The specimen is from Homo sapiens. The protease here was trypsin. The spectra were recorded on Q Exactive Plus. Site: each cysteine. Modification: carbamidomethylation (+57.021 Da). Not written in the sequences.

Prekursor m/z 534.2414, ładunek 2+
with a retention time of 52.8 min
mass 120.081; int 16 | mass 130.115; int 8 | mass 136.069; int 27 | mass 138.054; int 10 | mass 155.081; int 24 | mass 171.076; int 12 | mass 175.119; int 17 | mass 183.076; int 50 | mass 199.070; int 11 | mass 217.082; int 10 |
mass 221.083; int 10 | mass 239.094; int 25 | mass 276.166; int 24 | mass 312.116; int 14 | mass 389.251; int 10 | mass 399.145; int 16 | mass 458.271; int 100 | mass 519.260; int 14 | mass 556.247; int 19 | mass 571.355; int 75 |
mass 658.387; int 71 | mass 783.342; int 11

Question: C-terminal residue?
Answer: R = arginine.

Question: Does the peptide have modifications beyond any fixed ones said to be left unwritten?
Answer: Yes. Mods: cyclisation to pyroglutamate on the N-terminus and phosphorylation on S6.

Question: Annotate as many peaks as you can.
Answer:
175.12,y1
276.17,y2
389.25,y3
556.25,y4
183.08,b2
312.12,b3
458.27,y4-H3PO4
571.36,y5-H3PO4
658.39,y6-H3PO4
155.08,a2
199.07,internal ES-H2O
217.08,internal ES

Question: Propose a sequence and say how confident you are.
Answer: [Gln->pyro-Glu]-QAESLS[Phospho]LTR 0.99

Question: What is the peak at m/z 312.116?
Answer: Identity of m/z 312.116: b3 - the first 3 residues (QAE), charge 1+.

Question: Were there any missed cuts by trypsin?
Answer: No.